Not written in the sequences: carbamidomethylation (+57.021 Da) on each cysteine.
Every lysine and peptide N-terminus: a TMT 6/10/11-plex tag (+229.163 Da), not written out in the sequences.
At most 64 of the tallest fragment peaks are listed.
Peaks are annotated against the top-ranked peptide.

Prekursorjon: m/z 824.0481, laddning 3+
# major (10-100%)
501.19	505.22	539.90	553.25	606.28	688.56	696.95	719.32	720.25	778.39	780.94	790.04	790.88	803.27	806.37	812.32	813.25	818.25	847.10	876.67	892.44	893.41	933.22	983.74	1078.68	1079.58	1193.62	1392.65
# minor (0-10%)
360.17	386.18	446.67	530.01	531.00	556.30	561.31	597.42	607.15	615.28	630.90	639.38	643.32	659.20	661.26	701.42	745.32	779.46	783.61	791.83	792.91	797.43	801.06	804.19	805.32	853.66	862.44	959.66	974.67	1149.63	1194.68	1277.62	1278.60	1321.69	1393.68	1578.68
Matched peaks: 790.04 y13^2, 892.44 b5, 876.67 b12^2, 719.32 y6, 1078.68 y9, 893.41 b5 13C, 933.22 b13^2, 606.28 y5, 505.22 y4, 778.39 b4, 1392.65 b9, 1193.62 y10, 847.10 y14^2, 983.74 b14^2, 696.95 b9^2, 720.25 y6 13C, 553.25 b2, 780.94 y13-H2O^2, 539.90 y9^2, 1079.58 y9 13C, 1277.62 b8, 974.67 b14-H2O^2, 607.15 y5 13C, 1393.68 b9 13C, 1194.68 y10 13C, 779.46 b4 13C, 745.32 b10^2, 959.66 y16^2, 597.42 y10^2, 1578.68 y13, 1321.69 y11, 1149.63 b7, 1278.60 b8 13C, 661.26 y11^2, 360.17 y6^2, 701.42 y6-H2O
Candidates: {"CYPQNPCQDPYVLTSENR": "99%"}
Modifications: only the fixed ones | Molecular formula: C102[13C]4H161N28[15N]O35S2 | Error: -1.3 ppm | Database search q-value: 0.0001 | Precursor neutral mass: 2469.122 Da | Residues the ladder does not order: C1-Y2, P3-Q4, P6-C7, Y11-V12, S15-R18

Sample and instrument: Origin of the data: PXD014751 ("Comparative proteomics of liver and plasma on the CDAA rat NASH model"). The biological material was derived from Rattus norvegicus. Experimental condition: strain: Han Wistar (RjHan:WI); time: 12 weeks on diet; diet: CDAA and CSAA animals mixed in one TMT plex. The sample was digested using trypsin. MS/MS on Orbitrap Fusion Lumos, fragmentation by CID. MS2 resolution: low (0.5 m/z tolerance).